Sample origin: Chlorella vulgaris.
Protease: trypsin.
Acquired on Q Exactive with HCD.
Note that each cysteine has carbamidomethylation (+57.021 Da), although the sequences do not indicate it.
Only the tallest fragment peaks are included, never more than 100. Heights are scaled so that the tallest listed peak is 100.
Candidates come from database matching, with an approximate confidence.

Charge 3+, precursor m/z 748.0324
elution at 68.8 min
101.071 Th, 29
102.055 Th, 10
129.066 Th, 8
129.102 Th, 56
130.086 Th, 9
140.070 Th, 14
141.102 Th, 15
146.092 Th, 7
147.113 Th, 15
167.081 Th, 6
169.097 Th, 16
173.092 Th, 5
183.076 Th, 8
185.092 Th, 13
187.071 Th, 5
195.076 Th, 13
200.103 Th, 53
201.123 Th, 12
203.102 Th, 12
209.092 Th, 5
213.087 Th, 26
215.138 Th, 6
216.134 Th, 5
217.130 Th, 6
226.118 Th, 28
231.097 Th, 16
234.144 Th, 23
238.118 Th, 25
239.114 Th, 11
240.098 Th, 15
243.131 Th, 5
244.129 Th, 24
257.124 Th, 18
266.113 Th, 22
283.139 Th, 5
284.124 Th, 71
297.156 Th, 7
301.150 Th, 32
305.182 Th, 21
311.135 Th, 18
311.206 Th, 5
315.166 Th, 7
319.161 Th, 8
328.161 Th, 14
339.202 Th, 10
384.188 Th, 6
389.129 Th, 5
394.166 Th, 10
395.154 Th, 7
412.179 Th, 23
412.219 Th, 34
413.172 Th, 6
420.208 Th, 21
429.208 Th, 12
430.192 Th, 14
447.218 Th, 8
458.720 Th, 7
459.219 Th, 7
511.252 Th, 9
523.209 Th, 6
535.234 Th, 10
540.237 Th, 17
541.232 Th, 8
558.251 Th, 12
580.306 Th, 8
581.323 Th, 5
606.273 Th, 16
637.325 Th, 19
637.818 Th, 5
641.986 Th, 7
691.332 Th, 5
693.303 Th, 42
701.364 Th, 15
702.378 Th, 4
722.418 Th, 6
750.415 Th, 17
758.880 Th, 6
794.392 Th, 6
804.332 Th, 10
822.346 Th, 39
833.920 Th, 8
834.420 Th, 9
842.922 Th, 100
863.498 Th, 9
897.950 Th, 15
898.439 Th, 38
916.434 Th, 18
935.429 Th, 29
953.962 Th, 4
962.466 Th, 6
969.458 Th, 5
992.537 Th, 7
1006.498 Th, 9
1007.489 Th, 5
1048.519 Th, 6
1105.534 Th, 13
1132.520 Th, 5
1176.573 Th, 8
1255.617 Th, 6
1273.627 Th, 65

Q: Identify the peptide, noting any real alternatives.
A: ETAQQPADKPAGLLESADDASK
Match confidence: firm, 99%

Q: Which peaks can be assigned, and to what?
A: 842.922 -> y_17²⁺, 284.124 -> b_3-H2O, 1273.627 -> y_13, 129.102 -> y_1-H2O, 200.103 -> internal AQ, 693.303 -> y_7, 822.346 -> y_8, 898.439 -> y_18-NH3²⁺, 412.219 -> internal PADK, 301.150 -> internal TAQ, 101.071 -> Imm-Q, 935.429 -> y_9, 226.118 -> internal QP, 213.087 -> b_2-H2O, 244.129 -> internal DK, 412.179 -> b_4-H2O, 234.144 -> y_2, 305.182 -> y_3, 420.208 -> y_4, 257.124 -> internal QQ, 540.237 -> b_5-H2O, 169.097 -> internal PA, 231.097 -> b_2, 606.273 -> y_6, 147.113 -> y_1, 701.364 -> y_14²⁺, 141.102 -> internal PA-CO, 897.950 -> y_18-H2O²⁺, 430.192 -> b_4, 328.161 -> internal AQQ, 1105.534 -> y_11, 203.102 -> a_2, 429.208 -> internal TAQQ, 558.251 -> b_5, 804.332 -> y_8-H2O, 102.055 -> a_1, 339.202 -> internal PAGL, 535.234 -> y_5, 834.420 -> y_17-H2O²⁺ iso1, 1006.498 -> y_20²⁺, 130.086 -> y_1-NH3, 833.920 -> y_17-H2O²⁺, 1176.573 -> y_12, 580.306 -> internal PADKPA, 129.066 -> internal AG, 315.166 -> internal ADK, 297.156 -> internal QPA, 962.466 -> y_19-NH3²⁺, 1255.617 -> y_13-H2O, 1048.519 -> y_10, 758.880 -> y_15²⁺, 794.392 -> y_16²⁺, 173.092 -> internal TA, 969.458 -> b_9, 187.071 -> internal AD, 216.134 -> y_2-H2O, 283.139 -> internal TAQ-H2O, 389.129 -> internal SADD

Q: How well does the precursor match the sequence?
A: The m/z should be 748.0326 in theory, so the error is -0.3 ppm.

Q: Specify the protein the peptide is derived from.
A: Uncharacterized protein (D9Q98_000173, A0A9D4Z1D9), residues 7 to 28.